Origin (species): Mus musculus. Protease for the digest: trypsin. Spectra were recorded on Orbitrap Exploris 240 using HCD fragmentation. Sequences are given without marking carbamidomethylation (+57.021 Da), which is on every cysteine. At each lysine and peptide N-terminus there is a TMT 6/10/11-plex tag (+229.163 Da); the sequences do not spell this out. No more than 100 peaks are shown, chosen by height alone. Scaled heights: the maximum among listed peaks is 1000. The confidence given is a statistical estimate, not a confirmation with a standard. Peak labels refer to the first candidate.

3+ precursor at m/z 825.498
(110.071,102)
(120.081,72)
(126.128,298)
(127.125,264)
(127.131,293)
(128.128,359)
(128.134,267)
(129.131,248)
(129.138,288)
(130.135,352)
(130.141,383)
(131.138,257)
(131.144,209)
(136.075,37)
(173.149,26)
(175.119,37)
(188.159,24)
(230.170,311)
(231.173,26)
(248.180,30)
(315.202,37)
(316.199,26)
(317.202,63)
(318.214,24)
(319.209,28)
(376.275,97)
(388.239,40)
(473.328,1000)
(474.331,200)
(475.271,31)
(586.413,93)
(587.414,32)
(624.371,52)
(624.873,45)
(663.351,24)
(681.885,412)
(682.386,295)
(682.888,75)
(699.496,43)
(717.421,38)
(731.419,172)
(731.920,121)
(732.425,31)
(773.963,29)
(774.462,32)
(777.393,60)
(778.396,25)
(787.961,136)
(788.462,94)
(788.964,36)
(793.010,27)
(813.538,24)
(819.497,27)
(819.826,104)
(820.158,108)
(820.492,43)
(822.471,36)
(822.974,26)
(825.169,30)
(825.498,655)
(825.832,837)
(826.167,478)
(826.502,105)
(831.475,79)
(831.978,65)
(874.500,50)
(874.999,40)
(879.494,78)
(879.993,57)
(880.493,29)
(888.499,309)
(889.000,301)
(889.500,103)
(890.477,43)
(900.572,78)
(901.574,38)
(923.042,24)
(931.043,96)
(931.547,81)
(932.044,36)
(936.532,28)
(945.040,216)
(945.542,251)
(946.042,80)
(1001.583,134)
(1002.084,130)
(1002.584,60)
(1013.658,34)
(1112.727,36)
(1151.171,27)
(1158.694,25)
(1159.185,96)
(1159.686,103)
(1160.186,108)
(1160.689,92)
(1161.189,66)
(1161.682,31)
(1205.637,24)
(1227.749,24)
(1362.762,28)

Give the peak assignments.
[(126.128, "tag reporter"), (127.125, "tag reporter"), (127.131, "tag reporter"), (128.128, "tag reporter"), (128.134, "tag reporter"), (129.131, "tag reporter"), (129.138, "tag reporter"), (130.135, "tag reporter"), (130.141, "tag reporter"), (131.138, "tag reporter"), (131.144, "tag reporter"), (230.170, "tag ion"), (231.173, "tag ion 13C"), (317.202, "b1"), (376.275, "y1"), (388.239, "b2"), (473.328, "y2"), (474.331, "y2 13C"), (475.271, "b3"), (586.413, "y3"), (587.414, "y3 13C"), (624.371, "b8++"), (624.873, "b8++ 13C"), (663.351, "b5"), (681.885, "b9++"), (682.386, "b9++ 13C"), (682.888, "b9++ 13C2"), (699.496, "y4"), (731.419, "b10++"), (731.920, "b10++ 13C"), (732.425, "b10++ 13C2"), (777.393, "b6"), (778.396, "b6 13C"), (787.961, "b11++"), (788.462, "b11++ 13C"), (788.964, "b11++ 13C2"), (793.010, "y10++"), (813.538, "y5"), (819.497, "parent-H2O+++"), (819.826, "parent-NH3+++"), (820.158, "parent-NH3+++ 13C"), (820.492, "parent-NH3+++ 13C2"), (822.471, "b12-H2O++"), (822.974, "b12-H2O++ 13C"), (825.498, "parent+++"), (825.832, "parent+++ 13C"), (826.167, "parent+++ 13C2"), (826.502, "parent+++ 13C3"), (831.475, "b12++"), (831.978, "b12++ 13C"), (879.494, "b13-H2O++"), (879.993, "b13-H2O++ 13C"), (880.493, "b13-H2O++ 13C2"), (888.499, "b13++"), (889.000, "b13++ 13C"), (889.500, "b13++ 13C2"), (890.477, "b7"), (900.572, "y6"), (901.574, "y6 13C"), (936.532, "b14-NH3++"), (945.040, "b14++"), (945.542, "b14++ 13C"), (946.042, "b14++ 13C2"), (1001.583, "b15++"), (1002.084, "b15++ 13C"), (1002.584, "b15++ 13C2"), (1013.658, "y7"), (1112.727, "y8"), (1227.749, "y9"), (1362.762, "b9")]

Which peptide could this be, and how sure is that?
SASSTNLKDVLSNLIPK (prob. 99%)

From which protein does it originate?
Citrate synthase, mitochondrial (Cs, Q9CZU6), residues 27 to 43.